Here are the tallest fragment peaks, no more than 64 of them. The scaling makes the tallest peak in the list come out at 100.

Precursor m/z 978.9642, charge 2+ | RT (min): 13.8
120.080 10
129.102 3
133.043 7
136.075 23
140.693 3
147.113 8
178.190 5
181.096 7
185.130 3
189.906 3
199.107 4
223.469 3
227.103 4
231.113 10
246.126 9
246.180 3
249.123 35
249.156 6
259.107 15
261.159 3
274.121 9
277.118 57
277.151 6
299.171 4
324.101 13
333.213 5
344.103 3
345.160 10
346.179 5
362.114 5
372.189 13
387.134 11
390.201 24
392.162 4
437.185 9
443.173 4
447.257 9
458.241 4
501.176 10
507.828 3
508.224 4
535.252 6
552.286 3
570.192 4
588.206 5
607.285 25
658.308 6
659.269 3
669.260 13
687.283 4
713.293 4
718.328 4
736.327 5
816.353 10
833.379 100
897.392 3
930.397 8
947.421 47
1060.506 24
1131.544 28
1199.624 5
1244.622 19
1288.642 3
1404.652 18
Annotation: y1 147.11, y2 246.18, y3 333.21, y4 447.26, y5 607.29, y6 736.33, y7 833.38, y8 947.42, y9 1060.51, y10 1131.54, y11 1244.62, y12 1404.65, b2 277.12, b3 390.20, b5 713.29, y1-H2O 129.10, y7-NH3 816.35, y8-NH3 930.40, b2-H2O 259.11, b3-H2O 372.19, b4-H2O 535.25, a2 249.12, int(PE-CO) 199.11, int(PE) 227.10, int(C[+57.0215]L-CO) 246.13, int(FL) 261.16, int(C[+57.0215]L) 274.12, int(LY) 277.15, int(ALN) 299.17, int(YC[+57.0215]) 324.10, int(C[+57.0215]NS-H2O) 344.10, int(C[+57.0215]LA) 345.16, int(C[+57.0215]NS) 362.11, int(PEC[+57.0215]) 387.13, int(LYC[+57.0215]) 437.19, int(C[+57.0215]LAL) 458.24, int(NPEC[+57.0215]) 501.18, int(YC[+57.0215]LA) 508.22, int(PEC[+57.0215]NS) 588.21, F immonium 120.08, C(cam) immonium 133.04, Y immonium 136.08
Peptide call: EFLYC[+57.0215]LALNPEC[+57.0215]NSVK, probability 0.99
Mods: carbamidomethylation on C5 and carbamidomethylation on C12; Molecular formula: C86H133N21O27S2; Monoisotopic mass: 1955.9121 Da; Explained intensity: 86%; Bonds covered: 14 of 15; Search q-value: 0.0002; Order not shown by the fragments: E1-F2

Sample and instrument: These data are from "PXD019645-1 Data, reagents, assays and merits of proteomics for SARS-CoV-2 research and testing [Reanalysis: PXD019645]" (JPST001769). Proteins were cut into peptides with trypsin. Instrument of acquisition: Orbitrap Fusion Lumos.